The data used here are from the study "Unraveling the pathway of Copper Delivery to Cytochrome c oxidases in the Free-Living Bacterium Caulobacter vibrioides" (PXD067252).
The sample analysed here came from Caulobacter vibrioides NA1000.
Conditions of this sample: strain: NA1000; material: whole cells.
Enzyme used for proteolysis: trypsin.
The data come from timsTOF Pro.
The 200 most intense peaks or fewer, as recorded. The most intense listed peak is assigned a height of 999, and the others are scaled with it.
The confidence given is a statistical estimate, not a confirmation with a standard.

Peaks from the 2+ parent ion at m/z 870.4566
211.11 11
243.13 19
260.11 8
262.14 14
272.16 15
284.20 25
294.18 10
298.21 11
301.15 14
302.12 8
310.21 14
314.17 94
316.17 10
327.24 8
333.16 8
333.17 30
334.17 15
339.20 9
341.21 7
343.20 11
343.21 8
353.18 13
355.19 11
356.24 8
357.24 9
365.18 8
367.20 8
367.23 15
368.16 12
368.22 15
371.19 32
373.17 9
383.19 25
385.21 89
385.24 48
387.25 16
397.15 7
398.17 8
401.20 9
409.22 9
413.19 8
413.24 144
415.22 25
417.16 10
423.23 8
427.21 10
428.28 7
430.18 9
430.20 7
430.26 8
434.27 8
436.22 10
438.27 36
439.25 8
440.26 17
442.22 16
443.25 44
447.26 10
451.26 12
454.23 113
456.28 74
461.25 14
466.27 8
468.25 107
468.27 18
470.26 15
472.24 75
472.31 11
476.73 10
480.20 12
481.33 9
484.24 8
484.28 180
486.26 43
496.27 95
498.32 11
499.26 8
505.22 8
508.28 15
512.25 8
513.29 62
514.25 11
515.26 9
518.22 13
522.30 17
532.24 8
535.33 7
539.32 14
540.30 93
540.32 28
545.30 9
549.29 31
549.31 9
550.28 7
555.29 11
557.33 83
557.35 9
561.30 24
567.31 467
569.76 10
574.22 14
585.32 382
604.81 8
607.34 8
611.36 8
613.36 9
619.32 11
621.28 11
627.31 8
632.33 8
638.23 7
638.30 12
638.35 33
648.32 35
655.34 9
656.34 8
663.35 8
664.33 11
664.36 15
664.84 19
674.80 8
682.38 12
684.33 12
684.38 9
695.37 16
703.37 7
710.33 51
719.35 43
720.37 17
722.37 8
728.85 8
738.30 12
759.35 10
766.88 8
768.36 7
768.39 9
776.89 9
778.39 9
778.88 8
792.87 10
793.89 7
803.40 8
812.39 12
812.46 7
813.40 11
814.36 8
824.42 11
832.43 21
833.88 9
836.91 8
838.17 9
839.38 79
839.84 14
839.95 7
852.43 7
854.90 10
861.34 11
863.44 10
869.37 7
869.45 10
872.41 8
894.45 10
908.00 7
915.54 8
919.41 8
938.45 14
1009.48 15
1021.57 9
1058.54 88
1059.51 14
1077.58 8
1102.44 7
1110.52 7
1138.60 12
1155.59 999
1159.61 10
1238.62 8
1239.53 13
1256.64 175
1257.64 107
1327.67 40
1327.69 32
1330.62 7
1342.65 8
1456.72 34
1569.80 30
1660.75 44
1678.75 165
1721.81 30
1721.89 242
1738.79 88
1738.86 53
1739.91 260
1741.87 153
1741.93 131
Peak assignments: 1155.59 [y11+], 567.31 [b6-H2O+], 585.32 [b6+], 1739.91 [parent+], 484.28 [b5+], 1256.64 [y12+], 413.24 [b4+], 1257.64 [y12+ iso1], 314.17 [internal ALE], 385.21 [internal ALEA], 1058.54 [y10+], 557.33 [a6+], 472.24 [y9-H2O++], 456.28 [a5+], 385.24 [a4+], 719.35 [y7+], 1327.67 [y13+], 648.32 [y6+], 1456.72 [y14+], 1569.80 [y15+], 333.17 [y3+], 284.20 [b3+], 415.22 [internal LEAT], 561.30 [y5+], 832.43 [y8+], 243.13 [internal LE], 334.17 [y3+ iso1], 664.36 [b7-H2O+], 508.28 [internal PPELA], 262.14 [y2+], 682.38 [b7+], 664.33 [y13++], 776.89 [y15-NH3++], 655.34 [y13-H2O++], 1021.57 [b10+], 401.20 [internal ELAS], 728.85 [y14++], 367.20 [internal ATPP], 466.27 [b5-H2O+], 1238.62 [y12-H2O+]
Top hit: VALEATPPELASDIADK
Conf.: very high
Formula: C76H126N18O28
Monoisotopic mass: 1738.8989 Da
Intensity explained: 54%
Species: Caulobacter vibrioides
Neutral mass: 1738.899 Da
Order not fixed by the main ion series: V1-A2, P8-E9, D13-I14, D16-K17